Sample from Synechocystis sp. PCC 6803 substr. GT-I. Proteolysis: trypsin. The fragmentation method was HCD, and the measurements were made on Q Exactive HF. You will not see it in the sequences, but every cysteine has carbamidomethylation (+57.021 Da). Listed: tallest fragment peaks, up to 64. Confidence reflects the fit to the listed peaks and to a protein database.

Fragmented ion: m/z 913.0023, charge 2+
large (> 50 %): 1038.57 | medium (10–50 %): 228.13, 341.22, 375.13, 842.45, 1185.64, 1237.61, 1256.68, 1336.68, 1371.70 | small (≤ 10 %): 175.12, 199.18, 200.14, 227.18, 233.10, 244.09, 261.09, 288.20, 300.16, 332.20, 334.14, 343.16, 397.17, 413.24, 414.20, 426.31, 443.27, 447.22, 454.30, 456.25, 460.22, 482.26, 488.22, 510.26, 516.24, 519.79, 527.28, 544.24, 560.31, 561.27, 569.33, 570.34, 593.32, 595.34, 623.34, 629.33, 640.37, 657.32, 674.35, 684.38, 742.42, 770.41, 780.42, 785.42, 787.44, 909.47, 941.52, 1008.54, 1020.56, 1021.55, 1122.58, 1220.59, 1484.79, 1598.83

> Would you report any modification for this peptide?
None to report.

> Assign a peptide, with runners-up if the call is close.
  LINLDAFPVGTNPANIR - near certain

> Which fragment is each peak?
175.12 (y1+), 288.20 (y2+), 570.34 (y5+), 684.38 (y6+), 785.42 (y7+), 842.45 (y8+), 941.52 (y9+), 1038.57 (y10+), 519.79 (y10++), 1185.64 (y11+), 593.32 (y11++), 1256.68 (y12+), 1371.70 (y13+), 1484.79 (y14+), 1598.83 (y15+), 227.18 (b2+), 341.22 (b3+), 454.30 (b4+), 569.33 (b5+), 640.37 (b6+), 787.44 (b7+), 1020.56 (y10-H2O+), 1021.55 (y10-NH3+), 623.34 (b6-NH3+), 770.41 (b7-NH3+), 199.18 (a2+), 426.31 (a4+), 200.14 (int(IN-CO)), 228.13 (int(IN)), 300.16 (int(LDA)), 334.14 (int(DAF)), 343.16 (int(NLD)), 414.20 (int(NLDA)), 447.22 (int(LDAF)), 456.25 (int(INLD))

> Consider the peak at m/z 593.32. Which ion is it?
The peak at m/z 593.32 is assigned to y11++, which represents the last 11 residues (FPVGTNPANIR), charge 2+.

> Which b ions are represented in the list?
b2, b3, b4, b5, b6 and b7.

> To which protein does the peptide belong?
Glucosylglycerol-phosphate synthase (ggpS, P74258), residues 254 to 270.

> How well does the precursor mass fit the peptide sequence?
Since the calculated m/z is 913.0020, the error works out to +0.4 ppm.